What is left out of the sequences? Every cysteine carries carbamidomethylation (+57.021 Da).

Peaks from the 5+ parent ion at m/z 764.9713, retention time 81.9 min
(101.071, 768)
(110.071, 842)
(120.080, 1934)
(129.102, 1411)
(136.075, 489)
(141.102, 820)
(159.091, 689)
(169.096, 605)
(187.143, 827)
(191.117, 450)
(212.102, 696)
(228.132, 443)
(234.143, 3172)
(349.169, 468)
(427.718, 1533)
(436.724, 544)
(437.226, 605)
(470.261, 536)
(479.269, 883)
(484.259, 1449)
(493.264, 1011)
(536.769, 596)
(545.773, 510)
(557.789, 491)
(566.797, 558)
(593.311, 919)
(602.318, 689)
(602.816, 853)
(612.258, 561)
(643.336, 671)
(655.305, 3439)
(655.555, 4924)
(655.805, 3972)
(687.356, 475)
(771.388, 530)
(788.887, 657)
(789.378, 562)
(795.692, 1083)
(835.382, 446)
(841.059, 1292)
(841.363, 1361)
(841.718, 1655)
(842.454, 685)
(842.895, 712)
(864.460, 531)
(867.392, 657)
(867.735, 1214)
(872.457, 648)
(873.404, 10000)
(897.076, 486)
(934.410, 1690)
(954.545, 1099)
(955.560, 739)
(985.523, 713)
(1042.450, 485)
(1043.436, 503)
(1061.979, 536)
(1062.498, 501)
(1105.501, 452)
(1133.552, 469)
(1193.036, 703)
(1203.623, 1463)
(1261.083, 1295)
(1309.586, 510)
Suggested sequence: HKFMVQTIFAPPNTSDMEAVWKEAKPDELMDSK (confidence 90%)
Modifications: none; Precursor mass error: -2.9 ppm; Bonds covered: 13 of 32; Protein: Vesicle-associated membrane protein-associated protein A (VAPA, Q9P0L0); Position in protein: 93-125; Measured neutral mass: 3819.820 Da; Residues the ladder does not order: H1-V5, P12-V20, W21-E23, P26-M30, S32-K33
Peak assignments:
- y2, 234.143
- y3, 349.169
- y8, 934.410
- y9, 1062.498
- y10, 1133.552
- y13^2, 788.887
- y22^2, 1261.083
- y22^3, 841.059
- y23^2, 1309.586
- y23^3, 873.404
- y24^3, 897.076
- b5, 643.336
- b6, 771.388
- b7, 872.457
- b7^2, 436.724
- b8, 985.523
- b8^2, 493.264
- b9^2, 566.797
- b10, 1203.623
- b10^2, 602.318
- y1-18, 129.102
- b7-18^2, 427.718
- b8-18^2, 484.259
- b9-18^2, 557.789
- b10-18^2, 593.311
- internal-AP-28, 141.102
- internal-AP, 169.096
- internal-PN, 212.102
- internal-VQ, 228.132
- internal-PPNTSD, 612.258
- immonium Q, 101.071
- immonium H, 110.071
- immonium F, 120.080
- immonium W, 159.091
- b7^2 13C, 437.226
- b10^2 13C, 602.816

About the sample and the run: Sample source (organism): Homo sapiens. Sample conditions: extract: whole proteome; method: triplex SILAC (light/medium/heavy), basic reversed-phase fractionation, Q Exactive; silac mix: light lenalidomide 1 uM, medium lenalidomide 10 uM, heavy DMSO; fraction: 22. Proteins were proteolysed with trypsin. Fragmentation method: HCD.